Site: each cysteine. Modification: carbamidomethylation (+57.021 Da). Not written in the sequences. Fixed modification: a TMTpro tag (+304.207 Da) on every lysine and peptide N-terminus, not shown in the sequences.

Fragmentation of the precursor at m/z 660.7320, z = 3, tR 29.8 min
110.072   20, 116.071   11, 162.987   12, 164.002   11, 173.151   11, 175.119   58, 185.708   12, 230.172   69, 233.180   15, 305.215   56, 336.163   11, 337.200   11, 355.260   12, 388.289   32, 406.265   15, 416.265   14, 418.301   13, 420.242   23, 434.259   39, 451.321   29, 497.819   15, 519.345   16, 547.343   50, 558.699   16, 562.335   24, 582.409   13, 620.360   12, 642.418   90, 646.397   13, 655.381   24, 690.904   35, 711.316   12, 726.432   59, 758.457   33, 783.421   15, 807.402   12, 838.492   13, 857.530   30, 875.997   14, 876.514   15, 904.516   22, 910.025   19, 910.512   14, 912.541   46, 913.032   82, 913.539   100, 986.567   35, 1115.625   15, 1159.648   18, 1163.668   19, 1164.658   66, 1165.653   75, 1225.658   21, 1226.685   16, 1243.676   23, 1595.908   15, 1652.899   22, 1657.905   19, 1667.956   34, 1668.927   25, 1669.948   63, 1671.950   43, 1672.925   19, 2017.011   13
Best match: KQEEVSAAIIQR
ID confidence: 0.99
PTMs: only the fixed ones; Elemental formula: C74[13C]14H152N20[15N]4O26; Monoisotopic mass: 1979.1661 Da; Intensity explained: 25%; Bond coverage: 10 of 11; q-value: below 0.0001; Protein match: Sodium channel protein type 3 subunit alpha (Scn3a, A2ASI5); Protein positions: 1850-1861; Precursor neutral mass: 1979.174 Da; Residues whose order the peaks leave open: I10-Q11
Assigned peaks:
110.072   20 <unknown>, 116.071   11 <unknown>, 162.987   12 <unknown>, 164.002   11 <unknown>, 173.151   11 <unknown>, 175.119   58 <y1>, 185.708   12 <unknown>, 230.172   69 <unknown>, 233.180   15 <unknown>, 305.215   56 <whole tag>, 336.163   11 <unknown>, 337.200   11 <unknown>, 355.260   12 <unknown>, 388.289   32 <unknown>, 406.265   15 <unknown>, 416.265   14 <y3>, 418.301   13 <unknown>, 420.242   23 <unknown>, 434.259   39 <unknown>, 451.321   29 <unknown>, 497.819   15 <b3++>, 519.345   16 <unknown>, 547.343   50 <unknown>, 558.699   16 <unknown>, 562.335   24 <b4++>, 582.409   13 <unknown>, 620.360   12 <unknown>, 642.418   90 <unknown>, 646.397   13 <b6-H2O++>, 655.381   24 <b6++>, 690.904   35 <b7++>, 711.316   12 <unknown>, 726.432   59 <b8++>, 758.457   33 <y7>, 783.421   15 <unknown>, 807.402   12 <unknown>, 838.492   13 <unknown>, 857.530   30 <y8>, 875.997   14 <unknown>, 876.514   15 <unknown>, 904.516   22 <unknown>, 910.025   19 <unknown>, 910.512   14 <unknown>, 912.541   46 <unknown>, 913.032   82 <unknown>, 913.539   100 <unknown>, 986.567   35 <y9>, 1115.625   15 <y10>, 1159.648   18 <unknown>, 1163.668   19 <unknown>, 1164.658   66 <unknown>, 1165.653   75 <unknown>, 1225.658   21 <y11-H2O>, 1226.685   16 <unknown>, 1243.676   23 <y11>, 1595.908   15 <unknown>, 1652.899   22 <unknown>, 1657.905   19 <unknown>, 1667.956   34 <unknown>, 1668.927   25 <unknown>, 1669.948   63 <unknown>, 1671.950   43 <unknown>, 1672.925   19 <unknown>, 2017.011   13 <unknown>

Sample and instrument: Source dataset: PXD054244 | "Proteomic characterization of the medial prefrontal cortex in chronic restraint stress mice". Sample source (organism): Mus musculus. Conditions of this sample: material: medial prefrontal cortex. Peptides were produced with trypsin as the protease. Mass spectrometer: Orbitrap Fusion Lumos.